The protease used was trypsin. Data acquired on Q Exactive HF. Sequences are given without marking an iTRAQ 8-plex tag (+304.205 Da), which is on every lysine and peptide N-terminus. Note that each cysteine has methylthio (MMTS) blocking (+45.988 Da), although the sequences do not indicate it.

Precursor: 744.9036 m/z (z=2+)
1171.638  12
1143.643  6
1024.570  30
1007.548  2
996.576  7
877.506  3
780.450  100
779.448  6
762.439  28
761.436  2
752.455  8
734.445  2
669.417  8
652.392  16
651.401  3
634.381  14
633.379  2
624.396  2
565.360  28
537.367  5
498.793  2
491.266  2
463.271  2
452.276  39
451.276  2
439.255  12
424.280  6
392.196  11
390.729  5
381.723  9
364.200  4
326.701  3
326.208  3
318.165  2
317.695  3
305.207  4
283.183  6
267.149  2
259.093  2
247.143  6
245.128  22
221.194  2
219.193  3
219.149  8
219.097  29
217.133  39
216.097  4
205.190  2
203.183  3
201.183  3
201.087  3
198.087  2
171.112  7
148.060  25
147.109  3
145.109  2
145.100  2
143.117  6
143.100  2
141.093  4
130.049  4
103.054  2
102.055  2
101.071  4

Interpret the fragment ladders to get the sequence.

Charge 2+ and m/z 744.9036 put the neutral mass of the precursor at 1487.793 Da.

y ladder, read from the C-terminal end, beginning with water plus a proton (19.018):
y1 148.060: +129.042 = E
y2 219.097: +71.037 = A
y3 318.165: +99.068 = V
What is left from the last y ion to MH+: 1170.63 = a gap (residues unknown)

Start at 1.007 (a proton) and follow the b series from the N-terminus:
b1 452.276: +451.269 = F with the terminal +304.21
b2 565.360: +113.084 = L/I
b3 652.392: +87.032 = S
b4 780.450: +128.058 = Q
b5 877.506: +97.056 = P
b6 1024.570: +147.064 = F
b7 1171.638: +147.068 = F
From the end of the b ladder to the whole peptide (MH+, less water): 299.15 = a gap that may be L/I + W (this step gives no order)

Matched peptide: FLSQPFFVAE. Calculated mass: 1487.797 Da. These steps cannot tell L from I.

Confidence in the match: very high
Peak identities: 148.060 (y(1)), 219.097 (y(2)), 318.165 (y(3)), 452.276 (b(1)), 565.360 (b(2)), 652.392 (b(3)), 780.450 (b(4)), 877.506 (b(5)), 1024.570 (b(6)), 1171.638 (b(7)), 130.049 (y(1)-H2O), 201.087 (y(2)-H2O), 634.381 (b(3)-H2O), 762.439 (b(4)-H2O), 1007.548 (b(6)-NH3), 424.280 (a(1)), 537.367 (a(2)), 624.396 (a(3)), 752.455 (a(4)), 996.576 (a(6)), 1143.643 (a(7)), 143.117 (int. VA-CO), 171.112 (int. VA), 198.087 (int. SQ-H2O), 216.097 (int. SQ), 217.133 (int. PF-CO), 219.149 (int. FV-CO), 245.128 (int. PF), 247.143 (int. FV), 392.196 (int. PFF), 491.266 (int. PFFV), 101.071 (imm(Q)), 102.055 (imm(E))